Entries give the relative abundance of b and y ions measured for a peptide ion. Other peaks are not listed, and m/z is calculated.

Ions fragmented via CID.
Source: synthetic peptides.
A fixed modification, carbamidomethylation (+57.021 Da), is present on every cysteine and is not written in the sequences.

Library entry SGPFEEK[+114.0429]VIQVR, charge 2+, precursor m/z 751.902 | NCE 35
242.114 <30> = b3, 274.187 <250> = y2
389.182 <50> = b4, 402.246 <960> = y3
428.772 <10> = y6^2+, 445.206 <20> = b7^2+
515.330 <980> = y4, 518.225 <110> = b5
557.814 <10> = y8^2+, 614.398 <580> = y5
615.312 <220> = b10^2+, 631.349 <30> = y9^2+
647.267 <100> = b6, 664.846 <20> = b11^2+
679.875 <1000> = y10^2+, 708.386 <110> = y11^2+
856.536 <510> = y6, 889.405 <260> = b7
985.579 <650> = y7, 988.473 <490> = b8
1101.557 <620> = b9, 1114.621 <410> = y8
1229.616 <210> = b10, 1261.690 <70> = y9
1328.684 <280> = b11, 1358.743 <10> = y10

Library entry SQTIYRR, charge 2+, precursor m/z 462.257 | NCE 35
175.119 <200> = y1, 216.098 <130> = b2
304.187 <30> = y4^2+, 317.146 <50> = b3
331.220 <20> = y2, 354.711 <100> = y5^2+
418.741 <50> = y6^2+, 430.230 <1000> = b4
494.283 <60> = y3, 607.367 <30> = y4
708.415 <60> = y5, 749.394 <150> = b6

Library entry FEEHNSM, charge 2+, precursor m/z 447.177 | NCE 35
150.058 <239> = y1, 237.090 <174> = y2
277.118 <696> = b2, 329.135 <22> = b5^2+
351.133 <65> = y3, 372.651 <217> = b6^2+
373.642 <87> = y6^2+, 406.161 <87> = b3
488.192 <109> = y4, 543.220 <130> = b4
617.235 <1000> = y5, 657.263 <239> = b5
744.295 <652> = b6, 746.277 <261> = y6

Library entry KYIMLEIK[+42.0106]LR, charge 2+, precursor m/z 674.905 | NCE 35
288.203 <70> = y2, 292.166 <100> = b2
405.250 <140> = b3, 458.309 <240> = y3
472.784 <10> = y7^2+, 529.326 <20> = y8^2+
531.307 <10> = b8^2+, 536.290 <230> = b4
571.393 <390> = y4, 587.849 <10> = b9^2+
610.857 <40> = y9^2+, 649.374 <310> = b5
700.435 <670> = y5, 778.417 <170> = b6
813.519 <680> = y6, 891.501 <130> = b7
944.560 <1000> = y7, 1057.644 <940> = y8
1061.606 <100> = b8, 1174.690 <80> = b9
1220.707 <720> = y9

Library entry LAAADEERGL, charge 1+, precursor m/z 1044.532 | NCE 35
345.224 <140> = y3, 442.230 <20> = b5
474.267 <380> = y4, 571.272 <20> = b6
603.310 <1000> = y5, 700.315 <70> = b7
718.337 <90> = y6, 789.374 <60> = y7
856.416 <610> = b8, 860.411 <130> = y8
913.437 <120> = b9, 931.448 <800> = y9

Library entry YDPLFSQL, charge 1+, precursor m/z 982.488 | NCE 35
347.193 <20> = y3, 489.234 <50> = b4
494.261 <90> = y4, 636.303 <630> = b5
704.398 <1000> = y6, 723.335 <300> = b6
819.425 <20> = y7, 851.393 <870> = b7

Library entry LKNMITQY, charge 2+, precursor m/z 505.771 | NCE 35
182.081 <330> = y1, 242.186 <130> = b2
244.138 <130> = b4^2+, 310.140 <150> = y2
356.229 <30> = b3, 411.187 <820> = y3
415.234 <160> = b7^2+, 449.229 <140> = y7^2+
487.270 <320> = b4, 524.271 <210> = y4
600.354 <1000> = b5, 655.312 <30> = y5
701.401 <200> = b6, 769.355 <240> = y6
829.460 <520> = b7, 897.450 <40> = y7

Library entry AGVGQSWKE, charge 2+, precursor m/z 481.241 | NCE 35
148.060 <90> = y1, 228.134 <200> = b3
275.137 <10> = y4^2+, 276.155 <270> = y2
285.156 <290> = b4, 367.677 <50> = y6^2+
407.714 <270> = b8^2+, 413.214 <390> = b5
417.211 <830> = y7^2+, 445.722 <280> = y8^2+
462.235 <110> = y3, 500.246 <530> = b6
549.267 <520> = y4, 677.325 <170> = y5
686.326 <320> = b7, 734.347 <1000> = y6
814.421 <650> = b8, 833.415 <10> = y7

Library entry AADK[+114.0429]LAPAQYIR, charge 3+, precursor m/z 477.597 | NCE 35
288.203 <20> = y2, 290.166 <10> = y4^2+
342.687 <170> = b6^2+, 374.211 <1000> = y6^2+
391.214 <30> = b7^2+, 409.730 <140> = y7^2+
426.732 <80> = b8^2+, 451.266 <60> = y3
466.272 <50> = y8^2+, 490.762 <20> = b9^2+
500.246 <30> = b4, 572.293 <20> = b10^2+
579.325 <70> = y4, 587.341 <10> = y9^2+
613.330 <90> = b5, 644.854 <160> = y10^2+
650.362 <30> = y5, 680.373 <10> = y11^2+
684.367 <330> = b6, 747.415 <180> = y6

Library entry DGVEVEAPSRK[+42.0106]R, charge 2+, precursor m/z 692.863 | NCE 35
272.124 <10> = b3, 378.727 <140> = y6^2+
401.167 <20> = b4, 492.783 <130> = y8^2+
635.349 <1000> = y11^2+, 685.410 <40> = y5
756.448 <30> = y6, 1210.606 <30> = b11

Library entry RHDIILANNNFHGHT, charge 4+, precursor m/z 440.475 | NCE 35
205.101 <70> = b3^2+, 261.643 <140> = b4^2+
294.167 <20> = b2, 314.146 <20> = y3
318.185 <120> = b5^2+, 337.818 <10> = y9^3+
374.727 <90> = b6^2+, 375.513 <190> = y10^3+
409.194 <160> = b3, 410.245 <60> = b7^2+
413.683 <170> = y7^2+, 451.205 <30> = y4
470.705 <140> = y8^2+, 489.244 <10> = y13^3+
506.223 <340> = y9^2+, 522.278 <350> = b4
524.288 <20> = b9^2+, 547.278 <70> = b14^3+
562.765 <1000> = y10^2+, 581.310 <20> = b10^2+
598.273 <10> = y5, 619.307 <190> = y11^2+
635.362 <160> = b5, 675.849 <40> = y12^2+